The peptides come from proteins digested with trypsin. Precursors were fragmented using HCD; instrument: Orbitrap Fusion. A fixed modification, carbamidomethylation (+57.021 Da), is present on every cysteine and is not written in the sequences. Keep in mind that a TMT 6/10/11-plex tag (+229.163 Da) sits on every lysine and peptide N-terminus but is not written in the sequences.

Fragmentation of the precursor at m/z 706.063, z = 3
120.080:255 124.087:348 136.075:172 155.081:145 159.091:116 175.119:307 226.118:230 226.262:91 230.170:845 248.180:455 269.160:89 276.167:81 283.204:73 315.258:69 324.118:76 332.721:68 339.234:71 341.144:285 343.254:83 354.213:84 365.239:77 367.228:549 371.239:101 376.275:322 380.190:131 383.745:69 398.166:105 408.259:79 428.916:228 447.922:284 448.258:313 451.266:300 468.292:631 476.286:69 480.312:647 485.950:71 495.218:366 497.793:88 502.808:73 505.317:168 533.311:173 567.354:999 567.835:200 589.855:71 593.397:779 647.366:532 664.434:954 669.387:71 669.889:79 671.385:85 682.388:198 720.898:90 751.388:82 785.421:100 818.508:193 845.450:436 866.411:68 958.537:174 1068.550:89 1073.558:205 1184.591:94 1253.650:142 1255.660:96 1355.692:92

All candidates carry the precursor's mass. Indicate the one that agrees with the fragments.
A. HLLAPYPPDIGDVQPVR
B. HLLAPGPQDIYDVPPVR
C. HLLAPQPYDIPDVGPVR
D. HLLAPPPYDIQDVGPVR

B, which is HLLAPGPQDIYDVPPVR.

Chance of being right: 0.99
Assigned peaks:
175.119  y(1)
371.239  y(3)
468.292  y(4)
682.388  y(6)
845.450  y(7)
958.537  y(8)
1073.558  y(9)
1355.692  y(12)
367.228  b(1)
480.312  b(2)
593.397  b(3)
664.434  b(4)
332.721  b(4)^2
818.508  b(6)
354.213  y(3)-17
451.266  y(4)-17
1184.591  y(10)-17
339.234  a(1)
155.081  internal-PG
226.118  internal-PQ
341.144  internal-PQD
380.190  internal-PGPQ
398.166  internal-GPQD
495.218  internal-PGPQD
136.075  immonium Y
230.170  whole tag